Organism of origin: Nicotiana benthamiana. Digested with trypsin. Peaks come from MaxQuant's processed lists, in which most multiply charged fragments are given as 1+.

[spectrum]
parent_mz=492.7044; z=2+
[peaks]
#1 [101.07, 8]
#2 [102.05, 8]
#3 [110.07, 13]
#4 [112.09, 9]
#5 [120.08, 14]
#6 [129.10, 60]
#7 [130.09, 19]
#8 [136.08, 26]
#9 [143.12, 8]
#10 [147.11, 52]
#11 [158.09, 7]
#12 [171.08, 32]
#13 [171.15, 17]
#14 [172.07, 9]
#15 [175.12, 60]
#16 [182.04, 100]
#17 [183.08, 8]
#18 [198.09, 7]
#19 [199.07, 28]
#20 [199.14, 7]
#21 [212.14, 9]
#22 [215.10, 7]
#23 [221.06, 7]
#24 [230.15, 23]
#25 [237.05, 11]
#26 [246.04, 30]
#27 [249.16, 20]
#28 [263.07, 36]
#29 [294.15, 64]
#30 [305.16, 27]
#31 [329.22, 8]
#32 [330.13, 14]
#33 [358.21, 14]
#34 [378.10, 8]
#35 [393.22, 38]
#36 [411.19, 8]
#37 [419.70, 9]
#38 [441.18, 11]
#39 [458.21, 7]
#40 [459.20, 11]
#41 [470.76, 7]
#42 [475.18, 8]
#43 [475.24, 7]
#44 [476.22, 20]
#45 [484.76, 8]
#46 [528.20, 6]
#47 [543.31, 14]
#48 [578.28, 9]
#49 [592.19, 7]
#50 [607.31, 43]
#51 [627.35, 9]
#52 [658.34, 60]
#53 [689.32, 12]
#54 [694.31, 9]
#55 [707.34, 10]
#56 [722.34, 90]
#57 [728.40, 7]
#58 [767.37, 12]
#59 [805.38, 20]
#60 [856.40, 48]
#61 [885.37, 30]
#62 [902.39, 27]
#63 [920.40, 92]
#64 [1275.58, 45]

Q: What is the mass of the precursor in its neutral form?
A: A neutral mass of 983.394 Da follows from (m/z − 1.00728) × 2.

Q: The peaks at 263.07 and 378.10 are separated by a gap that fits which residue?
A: Gap: 115.03 | Match: aspartate (D) | Residue mass: 115.03

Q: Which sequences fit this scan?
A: DM[Oxidation]DDVVM[Oxidation]K - near certain

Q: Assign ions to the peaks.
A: {"129.10": "y_1-H2O", "130.09": "y_1-NH3", "147.11": "y_1", "199.07": "b_2-CH4SO", "230.15": "y_2-CH4SO", "263.07": "b_2", "294.15": "y_2", "329.22": "y_3-CH4SO", "330.13": "int DDV", "378.10": "b_3", "393.22": "y_3", "528.20": "b_5-CH4SO", "543.31": "y_5-CH4SO", "592.19": "b_5", "607.31": "y_5", "658.34": "y_6-CH4SO", "722.34": "y_6", "805.38": "y_7-CH4SO"}

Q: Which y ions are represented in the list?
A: y1, y2, y3, y5 and y6.

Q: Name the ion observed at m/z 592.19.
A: The m/z 592.19 peak is b_5, meaning the first 5 residues (DMDDV), charge 1+.